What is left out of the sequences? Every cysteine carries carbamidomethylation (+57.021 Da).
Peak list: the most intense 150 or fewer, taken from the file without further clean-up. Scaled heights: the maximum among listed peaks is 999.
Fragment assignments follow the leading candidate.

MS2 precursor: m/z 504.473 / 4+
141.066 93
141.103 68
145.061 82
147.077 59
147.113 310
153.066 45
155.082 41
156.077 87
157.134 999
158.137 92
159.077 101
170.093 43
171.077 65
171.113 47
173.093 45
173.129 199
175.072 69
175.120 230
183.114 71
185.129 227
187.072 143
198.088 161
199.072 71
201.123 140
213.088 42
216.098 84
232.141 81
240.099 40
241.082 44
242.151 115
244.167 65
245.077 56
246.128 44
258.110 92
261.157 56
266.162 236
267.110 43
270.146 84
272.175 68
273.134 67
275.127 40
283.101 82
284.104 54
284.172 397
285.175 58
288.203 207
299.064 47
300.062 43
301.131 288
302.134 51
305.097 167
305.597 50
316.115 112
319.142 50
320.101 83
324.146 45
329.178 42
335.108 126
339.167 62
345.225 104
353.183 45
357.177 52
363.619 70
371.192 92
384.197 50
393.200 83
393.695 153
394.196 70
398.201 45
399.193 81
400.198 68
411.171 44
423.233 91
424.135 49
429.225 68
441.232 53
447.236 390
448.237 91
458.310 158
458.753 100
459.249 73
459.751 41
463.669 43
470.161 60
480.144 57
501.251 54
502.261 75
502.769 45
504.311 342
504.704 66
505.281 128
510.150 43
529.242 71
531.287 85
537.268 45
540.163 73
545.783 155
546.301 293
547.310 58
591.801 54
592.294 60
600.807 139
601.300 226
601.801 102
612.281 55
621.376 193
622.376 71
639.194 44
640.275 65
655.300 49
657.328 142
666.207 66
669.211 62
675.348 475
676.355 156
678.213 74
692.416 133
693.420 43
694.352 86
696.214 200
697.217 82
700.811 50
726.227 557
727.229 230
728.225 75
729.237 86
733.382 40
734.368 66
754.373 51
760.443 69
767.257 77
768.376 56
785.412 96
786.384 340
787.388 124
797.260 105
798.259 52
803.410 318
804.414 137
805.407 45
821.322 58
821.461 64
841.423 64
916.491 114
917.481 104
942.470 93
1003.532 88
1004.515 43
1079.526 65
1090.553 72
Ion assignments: internal-SA-H2O = 141.066, internal-GS = 145.061, internal-SS-CO = 147.077, y1 = 147.113, a2 = 157.134, a2 isotope = 158.137, internal-SA = 159.077, internal-IG = 171.113, internal-SL-CO = 173.129, internal-SS = 175.072, internal-SL-H2O = 183.114, b2 = 185.129, internal-QS-H2O = 198.088, internal-SL = 201.123, internal-QS = 216.098, internal-QE-H2O = 240.099, b3 = 242.151, internal-QE = 258.110, y2-H2O = 266.162, internal-YH-CO = 273.134, y2 = 284.172, y2 isotope = 285.175, internal-YH = 301.131, internal-YH isotope = 302.134, b4 = 329.178, internal-QEV-H2O = 339.167, internal-LQE-H2O = 353.183, internal-QEV = 357.177, internal-LQE = 371.192, y6-H2O 2+ = 393.200, y6-NH3 2+ = 393.695, y6-NH3 2+ isotope = 394.196, internal-VYH = 400.198, y3-H2O = 429.225, y3 = 447.236, y3 isotope = 448.237, y7 2+ = 458.753, y8 2+ = 502.261, internal-EVYH = 529.242, y9-NH3 2+ = 537.268, y9 2+ = 545.783, y4 = 546.301, y10-H2O 2+ = 600.807, y10-NH3 2+ = 601.300, y10-NH3 2+ isotope = 601.801, y5-H2O = 657.328, b7 = 669.211, y5 = 675.348, y5 isotope = 676.355, b8 = 726.227, b8 isotope = 727.229, y6-NH3 = 786.384, y6-NH3 isotope = 787.388, b9 = 797.260, b9 isotope = 798.259, y6 = 803.410, y6 isotope = 804.414, y7 = 916.491, y8 = 1003.532, y9 = 1090.553
Assignment: AIGSASEGAQSSLQEVYHK and an iron(III) ion in place of three protons (+52.911 Da), position not fixed by the fragments
Confidence: 0.90
Source protein: Proteasome subunit alpha type-5 (PSMA5, P28066)
Location: 169-187
Precursor neutral mass: 2013.863 Da

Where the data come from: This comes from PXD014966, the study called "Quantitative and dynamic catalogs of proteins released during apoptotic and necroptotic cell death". The sample material stems from Homo sapiens. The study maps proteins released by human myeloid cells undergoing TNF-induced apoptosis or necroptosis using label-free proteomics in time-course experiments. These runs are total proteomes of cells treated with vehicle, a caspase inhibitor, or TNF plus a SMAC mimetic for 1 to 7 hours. The sample: time: 7 h; method: label-free. Protein digestion was performed with trypsin. Fragmentation | HCD.